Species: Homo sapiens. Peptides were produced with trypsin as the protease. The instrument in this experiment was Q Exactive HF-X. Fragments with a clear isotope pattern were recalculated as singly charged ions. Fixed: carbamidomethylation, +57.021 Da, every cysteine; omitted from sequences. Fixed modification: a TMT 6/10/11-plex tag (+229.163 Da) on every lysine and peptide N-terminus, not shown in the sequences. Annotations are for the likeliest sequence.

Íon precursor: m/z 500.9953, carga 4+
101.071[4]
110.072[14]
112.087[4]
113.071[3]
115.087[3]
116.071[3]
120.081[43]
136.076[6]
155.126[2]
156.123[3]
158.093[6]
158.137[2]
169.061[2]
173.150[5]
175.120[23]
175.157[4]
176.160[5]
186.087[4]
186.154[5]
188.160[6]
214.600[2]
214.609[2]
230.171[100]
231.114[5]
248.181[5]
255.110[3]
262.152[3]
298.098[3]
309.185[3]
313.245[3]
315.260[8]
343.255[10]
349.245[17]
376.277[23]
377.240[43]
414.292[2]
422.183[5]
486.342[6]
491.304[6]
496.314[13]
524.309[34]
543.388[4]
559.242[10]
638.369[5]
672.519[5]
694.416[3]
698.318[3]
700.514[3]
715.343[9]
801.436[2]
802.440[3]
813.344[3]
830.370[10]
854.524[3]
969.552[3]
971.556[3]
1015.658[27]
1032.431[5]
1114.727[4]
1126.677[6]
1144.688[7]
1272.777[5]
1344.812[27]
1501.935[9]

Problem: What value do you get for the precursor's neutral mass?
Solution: 1999.952 Da = 4 × (m/z − 1.00728).

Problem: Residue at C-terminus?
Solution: Arginine, written R.

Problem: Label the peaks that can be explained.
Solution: {"imm. Q": 101.071, "imm. H": 110.072, "imm. R-NH3": 112.087, "imm. F": 120.081, "y1-NH3": 158.093, "y1": 175.120, "int(GQ)": 186.087, "cleaved tag": 230.171, "y2": 262.152, "int(HC)": 298.098, "a1": 349.245, "b1": 377.240, "y3": 422.183, "a2": 496.314, "b2": 524.309, "y4": 559.242, "b4": 694.416, "y5-NH3": 698.318, "y5": 715.343, "y6-NH3": 813.344, "y6": 830.370, "y8": 1032.431}

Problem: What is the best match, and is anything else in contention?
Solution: FFIGQFSDDRHCSR
Posterior probability: 0.99